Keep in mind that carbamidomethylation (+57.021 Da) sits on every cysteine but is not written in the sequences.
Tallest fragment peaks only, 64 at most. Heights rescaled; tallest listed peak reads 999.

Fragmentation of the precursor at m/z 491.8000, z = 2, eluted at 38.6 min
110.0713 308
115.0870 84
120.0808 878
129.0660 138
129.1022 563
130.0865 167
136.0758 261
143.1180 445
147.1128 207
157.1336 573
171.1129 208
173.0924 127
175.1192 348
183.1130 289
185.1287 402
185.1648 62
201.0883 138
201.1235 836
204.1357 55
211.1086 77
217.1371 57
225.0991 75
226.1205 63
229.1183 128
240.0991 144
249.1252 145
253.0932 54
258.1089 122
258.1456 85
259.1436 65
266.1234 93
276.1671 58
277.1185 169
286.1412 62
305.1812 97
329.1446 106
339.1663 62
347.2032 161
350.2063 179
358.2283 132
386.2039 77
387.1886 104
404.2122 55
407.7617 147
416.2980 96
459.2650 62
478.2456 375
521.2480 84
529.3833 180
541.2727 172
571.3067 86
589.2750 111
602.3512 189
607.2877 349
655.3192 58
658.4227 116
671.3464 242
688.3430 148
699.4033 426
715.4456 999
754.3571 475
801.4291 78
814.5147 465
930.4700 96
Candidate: AIVPPLSASK
Certainty: almost certain, 99%
PTMs: none; Chemical formula: C45H79N11O13; Calculated mass: 981.5859 Da; Precursor error: -0.4 ppm; Bonds covered: 5 of 9; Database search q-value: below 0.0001; Measured neutral mass: 981.585 Da; Order taken from the database: A1-I2, P5-S7, A8-S9
What each peak is:
110.0713 308 unassigned
115.0870 84 unassigned
120.0808 878 unassigned
129.0660 138 unassigned
129.1022 563 y1-H2O
130.0865 167 y1-NH3
136.0758 261 unassigned
143.1180 445 unassigned
147.1128 207 y1
157.1336 573 a2
171.1129 208 unassigned
173.0924 127 unassigned
175.1192 348 unassigned
183.1130 289 unassigned
185.1287 402 b2
185.1648 62 unassigned
201.0883 138 unassigned
201.1235 836 unassigned
204.1357 55 unassigned
211.1086 77 unassigned
217.1371 57 unassigned
225.0991 75 unassigned
226.1205 63 unassigned
229.1183 128 unassigned
240.0991 144 unassigned
249.1252 145 unassigned
253.0932 54 unassigned
258.1089 122 unassigned
258.1456 85 unassigned
259.1436 65 unassigned
266.1234 93 unassigned
276.1671 58 unassigned
277.1185 169 unassigned
286.1412 62 unassigned
305.1812 97 y3
329.1446 106 unassigned
339.1663 62 unassigned
347.2032 161 unassigned
350.2063 179 y7²⁺
358.2283 132 unassigned
386.2039 77 unassigned
387.1886 104 unassigned
404.2122 55 unassigned
407.7617 147 unassigned
416.2980 96 unassigned
459.2650 62 unassigned
478.2456 375 unassigned
521.2480 84 unassigned
529.3833 180 unassigned
541.2727 172 unassigned
571.3067 86 unassigned
589.2750 111 unassigned
602.3512 189 y6
607.2877 349 unassigned
655.3192 58 unassigned
658.4227 116 unassigned
671.3464 242 unassigned
688.3430 148 unassigned
699.4033 426 y7
715.4456 999 unassigned
754.3571 475 unassigned
801.4291 78 unassigned
814.5147 465 unassigned
930.4700 96 unassigned
Apparently also in the isolation window: EVFEMATR/2 at m/z 491.74, with 175.12 = y1 | 229.12 = b2 | 276.17 = y2 | 347.20 = y3 | 478.25 = y4 | 607.29 = y5 | 754.36 = y6

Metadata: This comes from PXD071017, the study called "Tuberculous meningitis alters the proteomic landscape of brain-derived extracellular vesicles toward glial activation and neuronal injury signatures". The sample comes from Oryctolagus cuniculus. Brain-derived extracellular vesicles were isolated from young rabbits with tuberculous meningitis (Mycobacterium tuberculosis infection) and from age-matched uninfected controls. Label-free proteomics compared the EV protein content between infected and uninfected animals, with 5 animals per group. Conditions of this sample: material: brain-derived extracellular vesicles. Peptides were generated by digestion with trypsin. Acquisition instrument: Orbitrap Exploris 240.